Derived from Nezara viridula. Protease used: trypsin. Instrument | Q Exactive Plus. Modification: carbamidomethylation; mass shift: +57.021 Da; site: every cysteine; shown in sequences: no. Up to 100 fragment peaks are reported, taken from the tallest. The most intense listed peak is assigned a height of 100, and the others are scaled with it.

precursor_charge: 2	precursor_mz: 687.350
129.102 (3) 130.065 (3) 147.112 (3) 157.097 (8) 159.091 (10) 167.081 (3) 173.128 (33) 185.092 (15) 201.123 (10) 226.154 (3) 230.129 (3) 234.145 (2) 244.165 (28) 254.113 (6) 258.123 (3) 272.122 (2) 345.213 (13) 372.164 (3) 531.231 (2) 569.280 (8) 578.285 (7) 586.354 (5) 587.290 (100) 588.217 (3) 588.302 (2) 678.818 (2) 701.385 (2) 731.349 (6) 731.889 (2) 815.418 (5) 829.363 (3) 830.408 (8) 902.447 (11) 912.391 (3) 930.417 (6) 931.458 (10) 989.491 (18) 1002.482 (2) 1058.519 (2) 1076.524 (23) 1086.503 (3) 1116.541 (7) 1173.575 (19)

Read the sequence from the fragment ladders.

Precursor m/z = 687.350, charge = 2+, neutral mass = 1372.685 Da.

y series | from C-terminus | start H2O + H+ (19.018):
y1 147.112: +128.094 = K
y2 244.165: +97.053 = P
y3 345.213: +101.048 = T
y5 586.354: +241.141 = a gap (could be L/I + Q, in either order)
y6 701.385: +115.031 = D
y7 815.418: +114.033 = N
y8 902.447: +87.029 = S
y9 989.491: +87.044 = S
y10 1076.524: +87.033 = S
y11 1173.575: +97.051 = P
Intact peptide (MH+) less the final y ion: 200.12 = a gap (could be L/I + S, or T + V, in either order)

Sequence with mass gaps: (200.12 Da)PSSSND(241.141 Da)TPK.

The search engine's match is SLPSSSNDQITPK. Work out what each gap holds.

200.12: SL, 200.116 by calculation
241.141: QI, 241.143 by calculation
Total: 1372.683 Da calculated, 1372.685 Da from the precursor.

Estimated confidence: 0.99
Assignments: 129.102 (y1-H2O), 147.112 (y1), 157.097 (PS-CO internal), 167.081 (PS-H2O internal), 173.128 (a2), 185.092 (PS internal), 201.123 (b2), 226.154 (y2-H2O), 244.165 (y2), 254.113 (PSS-H2O internal), 272.122 (PSS internal), 345.213 (y3), 578.285 (y11-H2O^2), 586.354 (y5), 587.290 (y11^2), 701.385 (y6), 815.418 (y7), 902.447 (y8), 989.491 (y9), 1058.519 (y10-H2O), 1076.524 (y10), 1173.575 (y11)